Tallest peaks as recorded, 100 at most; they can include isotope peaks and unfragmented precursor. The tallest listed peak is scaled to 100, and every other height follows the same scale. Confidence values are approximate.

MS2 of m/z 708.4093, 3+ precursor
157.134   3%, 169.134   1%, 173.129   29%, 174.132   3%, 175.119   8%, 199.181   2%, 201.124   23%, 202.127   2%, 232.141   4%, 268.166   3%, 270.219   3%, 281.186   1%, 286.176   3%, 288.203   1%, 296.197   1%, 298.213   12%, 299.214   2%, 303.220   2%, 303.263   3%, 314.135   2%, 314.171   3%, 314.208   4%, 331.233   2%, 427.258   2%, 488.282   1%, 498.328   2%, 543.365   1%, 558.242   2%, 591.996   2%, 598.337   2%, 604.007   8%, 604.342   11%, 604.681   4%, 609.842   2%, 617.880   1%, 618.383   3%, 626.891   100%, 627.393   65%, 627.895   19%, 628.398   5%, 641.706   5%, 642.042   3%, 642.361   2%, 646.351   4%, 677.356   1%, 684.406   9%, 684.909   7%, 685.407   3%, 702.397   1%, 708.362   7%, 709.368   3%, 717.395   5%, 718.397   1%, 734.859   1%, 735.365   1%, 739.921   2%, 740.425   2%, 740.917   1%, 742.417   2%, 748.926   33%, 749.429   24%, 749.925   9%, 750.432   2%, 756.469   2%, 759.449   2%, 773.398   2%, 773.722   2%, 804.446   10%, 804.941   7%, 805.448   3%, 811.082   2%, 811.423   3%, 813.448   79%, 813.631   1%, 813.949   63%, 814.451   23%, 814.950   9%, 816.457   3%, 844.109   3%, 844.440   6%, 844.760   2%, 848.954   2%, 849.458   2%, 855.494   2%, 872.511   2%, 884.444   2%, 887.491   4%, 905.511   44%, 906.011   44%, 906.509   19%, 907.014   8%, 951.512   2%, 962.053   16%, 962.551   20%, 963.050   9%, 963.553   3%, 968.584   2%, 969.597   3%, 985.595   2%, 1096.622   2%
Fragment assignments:
175.119	y1 +R
759.449	y6
626.891	y11++
684.406	y12++ +D
748.926	y13++ +E
813.448	y14++ +E
905.511	y15++ +K(prop)
604.007	y15+++
962.053	y16++ +L
641.706	y16+++
201.124	b2 +SL
314.208	b3 +L
498.328	b4 +K(prop)
742.417	y6-NH3
968.584	y8-NH3
617.880	y11-H2O++
618.383	y11-NH3++
739.921	y13-H2O++
804.446	y14-H2O++
296.197	b3-H2O
717.395	b13-H2O++
173.129	a2
268.166	int PAV
270.219	int LK(prop)-CO
286.176	int K(prop)E-CO
298.213	int LK(prop)
314.171	int K(prop)E
427.258	int LK(prop)E
558.242	int K(prop)EED
174.132	a2 isotope
202.127	b2 isotope
299.214	int LK(prop) isotope
604.342	y15+++ isotope
604.681	y15+++ 2nd isotope
627.393	y11++ isotope
627.895	y11++ 2nd isotope
628.398	y11++ 3rd isotope
642.042	y16+++ isotope
684.909	y12++ isotope
685.407	y12++ 2nd isotope
740.425	y13-H2O++ isotope
749.429	y13++ isotope
749.925	y13++ 2nd isotope
750.432	y13++ 3rd isotope
804.941	y14-H2O++ isotope
805.448	y14-H2O++ 2nd isotope
813.949	y14++ isotope
814.451	y14++ 2nd isotope
814.950	y14++ 3rd isotope
906.011	y15++ isotope
906.509	y15++ 2nd isotope
907.014	y15++ 3rd isotope
962.551	y16++ isotope
963.050	y16++ 2nd isotope
963.553	y16++ 3rd isotope
Putative IDs:
#1 SLLK(prop)EEDPAVLISEVLRR [fairly high]
Mods: propionylation on K4
Theoretical neutral mass: 2122.1998 Da
Bond coverage: 8 of 17
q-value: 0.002
Protein: Mitochondrial fission regulator 1-like (MTFR1L, Q9H019)
Protein's organism: Homo sapiens
Order not fixed by the main ion series: S1-L2, P8-I12, S13-R17

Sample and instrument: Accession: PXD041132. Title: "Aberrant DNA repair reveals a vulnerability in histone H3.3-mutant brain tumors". The biological source of the sample is Homo sapiens. The sample: strain: U2OS; material: cells (histone gel bands from total extract). Proteolytic enzyme: trypsin. Acquisition details: instrument Q Exactive HF, fragmentation HCD.